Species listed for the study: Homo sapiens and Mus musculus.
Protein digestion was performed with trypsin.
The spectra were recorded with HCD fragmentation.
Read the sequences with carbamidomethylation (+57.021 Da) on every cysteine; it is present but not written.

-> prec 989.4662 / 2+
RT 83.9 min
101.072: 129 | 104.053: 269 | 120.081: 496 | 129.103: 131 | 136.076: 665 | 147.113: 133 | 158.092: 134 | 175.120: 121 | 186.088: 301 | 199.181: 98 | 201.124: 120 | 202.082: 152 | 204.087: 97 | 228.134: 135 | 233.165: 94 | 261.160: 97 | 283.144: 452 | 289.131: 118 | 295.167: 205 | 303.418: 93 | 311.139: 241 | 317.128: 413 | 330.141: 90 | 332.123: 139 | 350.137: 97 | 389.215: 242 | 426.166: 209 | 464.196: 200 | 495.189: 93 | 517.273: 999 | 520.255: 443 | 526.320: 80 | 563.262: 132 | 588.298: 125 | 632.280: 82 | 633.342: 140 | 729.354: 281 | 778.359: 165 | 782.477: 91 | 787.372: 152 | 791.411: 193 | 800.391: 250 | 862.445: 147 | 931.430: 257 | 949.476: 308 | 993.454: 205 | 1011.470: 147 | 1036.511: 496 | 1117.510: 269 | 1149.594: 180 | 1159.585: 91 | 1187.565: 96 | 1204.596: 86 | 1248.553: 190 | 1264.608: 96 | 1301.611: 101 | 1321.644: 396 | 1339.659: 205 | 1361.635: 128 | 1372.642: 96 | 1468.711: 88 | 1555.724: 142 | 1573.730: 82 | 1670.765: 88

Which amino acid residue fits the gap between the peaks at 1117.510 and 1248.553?
The distance between the peaks is 131.043, which fits the residue mass of methionine (M), 131.040.

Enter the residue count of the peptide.
Number of residues: 18.

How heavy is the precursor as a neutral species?
1976.918 Da, the result of (m/z minus 1.00728) times 2.

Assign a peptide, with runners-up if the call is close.
NSQSSLLMWMAPDPSTGR
Match probability: 99%

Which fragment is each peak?
517.273,y5+
729.354,y7+
104.053,imm(M)
1117.510,y10+
931.430,y9+
800.391,y8+
1248.553,y11+
202.082,b2+
158.092,y1-NH3+
101.072,imm(Q)
1361.635,y12+
175.120,y1+
330.141,b3+

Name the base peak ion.
Peak at m/z 517.273, assigned y5+: the last 5 residues (PSTGR), charge 1+.